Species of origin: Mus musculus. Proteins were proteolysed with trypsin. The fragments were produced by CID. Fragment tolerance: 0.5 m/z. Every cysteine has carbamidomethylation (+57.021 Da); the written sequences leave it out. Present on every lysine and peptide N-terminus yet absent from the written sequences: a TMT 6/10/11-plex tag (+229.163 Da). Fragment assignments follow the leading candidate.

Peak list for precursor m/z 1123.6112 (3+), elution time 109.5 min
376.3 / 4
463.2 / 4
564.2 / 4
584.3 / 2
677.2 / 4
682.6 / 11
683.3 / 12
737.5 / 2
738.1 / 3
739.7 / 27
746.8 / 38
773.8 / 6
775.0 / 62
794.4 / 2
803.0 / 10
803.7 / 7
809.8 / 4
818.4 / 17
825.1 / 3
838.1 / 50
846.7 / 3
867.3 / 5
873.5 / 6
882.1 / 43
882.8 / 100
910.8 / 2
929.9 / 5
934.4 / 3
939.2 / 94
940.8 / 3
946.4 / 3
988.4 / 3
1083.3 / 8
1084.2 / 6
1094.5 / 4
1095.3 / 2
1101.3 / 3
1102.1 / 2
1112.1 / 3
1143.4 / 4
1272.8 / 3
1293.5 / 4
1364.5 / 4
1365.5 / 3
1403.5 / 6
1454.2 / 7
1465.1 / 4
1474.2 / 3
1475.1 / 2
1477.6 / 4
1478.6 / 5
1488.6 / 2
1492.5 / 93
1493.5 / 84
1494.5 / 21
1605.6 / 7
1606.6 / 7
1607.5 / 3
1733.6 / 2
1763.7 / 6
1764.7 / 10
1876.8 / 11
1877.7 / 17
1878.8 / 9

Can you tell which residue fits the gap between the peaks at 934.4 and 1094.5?
That is a gap of 160.1, so it matches cysteine (C) with carbamidomethylation (residue mass 160.0).

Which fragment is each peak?
376.3,y1 +K
463.2,y2 +S
564.2,y3 +T
677.2,y4 +L
934.4,y6 +EQ
1094.5,y7 +C
1492.5,y10 +PDW
746.8,y10++
1605.6,y11 +L
803.0,y11++
1733.6,y13 +GA
867.3,y13++
910.8,y14++ +S
946.4,y15++ +A
1143.4,y19++
584.3,b3 +ILQ
825.1,b5 +QI
1083.3,b7 +EE
1293.5,b9 +PL
1364.5,b10 +A
683.3,b10++
1477.6,b11 +L
739.7,b11++
775.0,b12++ +A
818.4,b13++ +S
846.7,b14++ +G
1763.7,b15 +A
882.8,b15++
1876.8,b16 +L
939.2,b16++
838.1,b14-H2O++
873.5,b15-H2O++
929.9,b16-H2O++
1084.2,b7 M+1
1095.3,y7 M+1
1365.5,b10 M+1
1493.5,y10 M+1
1606.6,y11 M+1

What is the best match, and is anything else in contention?
ILQQIEEPLALASGALPDWCEQLTSK
Match probability: 99%

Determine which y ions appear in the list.
y1, y2, y3, y4, y6, y7, y10, y11, y13, y14, y15 and y19.

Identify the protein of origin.
E3 ubiquitin-protein ligase HECTD1 (Hectd1, Q69ZR2), residues 2050 to 2075.

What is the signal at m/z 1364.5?
Ion b10 is the peak at m/z 1364.5: the first 10 residues (ILQQIEEPLA), charge 1+.

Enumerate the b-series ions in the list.
b3, b5, b7, b9, b10, b11, b12, b13, b14, b15 and b16.